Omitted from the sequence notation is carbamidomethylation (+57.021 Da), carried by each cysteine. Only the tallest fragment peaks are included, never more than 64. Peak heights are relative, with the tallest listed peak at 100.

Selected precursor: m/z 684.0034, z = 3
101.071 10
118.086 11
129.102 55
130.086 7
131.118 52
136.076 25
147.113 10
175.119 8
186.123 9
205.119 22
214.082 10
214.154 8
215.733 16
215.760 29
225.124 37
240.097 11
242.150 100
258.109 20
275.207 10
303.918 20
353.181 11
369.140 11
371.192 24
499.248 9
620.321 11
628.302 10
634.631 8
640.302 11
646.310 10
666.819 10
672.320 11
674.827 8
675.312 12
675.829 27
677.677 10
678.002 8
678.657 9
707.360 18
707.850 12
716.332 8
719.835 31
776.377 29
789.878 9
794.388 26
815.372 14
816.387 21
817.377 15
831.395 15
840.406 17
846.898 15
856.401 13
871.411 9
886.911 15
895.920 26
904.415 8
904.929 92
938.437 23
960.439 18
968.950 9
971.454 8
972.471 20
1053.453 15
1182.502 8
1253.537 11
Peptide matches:
1. LQEQLGKAEDGSSSKEGTSV (99%)
Mods: none
Molecular formula: C83H140N24O36
Calculated mass: 2048.9862 Da
Backbone bonds with an ion: 14 of 19
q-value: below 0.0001
Protein match: Ribosome-binding protein 1 (Rrbp1, Q99PL5)
Taxon: Mus musculus
Observed mass: 2048.988 Da
Fragment assignments: 101.071 immonium Q, 118.086 y1+, 186.123 internal GK, 205.119 y2+, 214.154 a2+, 225.124 b2-NH3+, 240.097 internal QE-H2O, 242.150 b2+, 258.109 internal QE, 353.181 b3-H2O+, 371.192 b3+, 499.248 b4+, 620.321 y6+, 646.310 y19+++, 672.320 b13++, 678.002 precursor-H2O+++, 707.360 y7+, 719.835 y15++, 776.377 y16++, 794.388 y8+, 831.395 y17-H2O++, 840.406 y17++, 895.920 y18-H2O++, 904.929 y18++, 938.437 y10+, 960.439 y19-NH3++, 968.950 y19++, 1053.453 y11+, 1182.502 y12+, 1253.537 y13+

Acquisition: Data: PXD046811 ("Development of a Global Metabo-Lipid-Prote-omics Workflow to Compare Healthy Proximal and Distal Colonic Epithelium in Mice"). The biological source of the sample is Mus musculus. Conditions of this sample: genotype: wild type; health: healthy. Enzyme used for proteolysis: trypsin. Data were collected with HCD fragmentation on Q Exactive HF-X.